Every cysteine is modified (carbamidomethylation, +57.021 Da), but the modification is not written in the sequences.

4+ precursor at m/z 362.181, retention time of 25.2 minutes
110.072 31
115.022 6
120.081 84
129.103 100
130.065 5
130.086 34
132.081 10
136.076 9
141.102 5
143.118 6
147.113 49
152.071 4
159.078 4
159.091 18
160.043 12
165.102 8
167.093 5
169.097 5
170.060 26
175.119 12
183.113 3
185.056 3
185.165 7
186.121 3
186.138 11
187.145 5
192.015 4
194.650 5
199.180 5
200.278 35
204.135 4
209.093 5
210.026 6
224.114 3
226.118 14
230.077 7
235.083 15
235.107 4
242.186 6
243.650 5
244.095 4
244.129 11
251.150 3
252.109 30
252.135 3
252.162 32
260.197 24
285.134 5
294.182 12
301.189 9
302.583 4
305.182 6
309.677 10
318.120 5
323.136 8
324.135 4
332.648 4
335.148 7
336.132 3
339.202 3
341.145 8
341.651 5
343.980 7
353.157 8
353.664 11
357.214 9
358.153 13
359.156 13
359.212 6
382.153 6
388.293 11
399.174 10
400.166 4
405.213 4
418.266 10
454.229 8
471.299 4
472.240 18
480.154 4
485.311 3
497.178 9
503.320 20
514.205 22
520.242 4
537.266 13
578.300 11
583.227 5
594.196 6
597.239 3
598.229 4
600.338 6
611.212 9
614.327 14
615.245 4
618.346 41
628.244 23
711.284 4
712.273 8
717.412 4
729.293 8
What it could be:
1. TNHFDNVDDKIK - very high
Modified residues: none
Formula: C62H96N18O22
Intensity explained: 51%
Precursor neutral mass: 1444.695 Da
Residues the ladder does not order: T1-H3, F4-N6
Annotation:
m/z 129.103: y(1)-H2O
m/z 120.081: immonium F
m/z 147.113: y(1)
m/z 618.346: y(5)
m/z 130.086: y(1)-NH3
m/z 252.162: y(4)²⁺
m/z 110.072: immonium H
m/z 260.197: y(2)
m/z 514.205: int(NHFD)
m/z 503.320: y(4)
m/z 472.240: int(DDKI)
m/z 359.156: int(DDK)
m/z 388.293: y(3)
m/z 186.138: y(3)-NH3²⁺
m/z 309.677: y(5)²⁺
m/z 357.214: int(DKI)
m/z 729.293: b(6)
m/z 712.273: b(6)-NH3
m/z 353.157: b(3)
m/z 335.148: b(3)-H2O
m/z 242.186: y(2)-H2O
m/z 600.338: y(5)-H2O
m/z 359.212: y(6)²⁺
m/z 243.650: y(4)-NH3²⁺
m/z 194.650: y(3)²⁺
m/z 717.412: y(6)
m/z 598.229: b(5)-NH3
m/z 711.284: b(6)-H2O
m/z 485.311: y(4)-H2O
m/z 336.132: b(3)-NH3
m/z 597.239: b(5)-H2O

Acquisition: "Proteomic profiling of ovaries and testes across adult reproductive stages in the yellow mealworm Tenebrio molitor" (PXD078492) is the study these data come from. Material from Tenebrio molitor was analysed. The sample: material: ovary; time: 1 days post-eclosion. Peptides were produced with trypsin as the protease. Data were collected with HCD fragmentation on Q Exactive HF.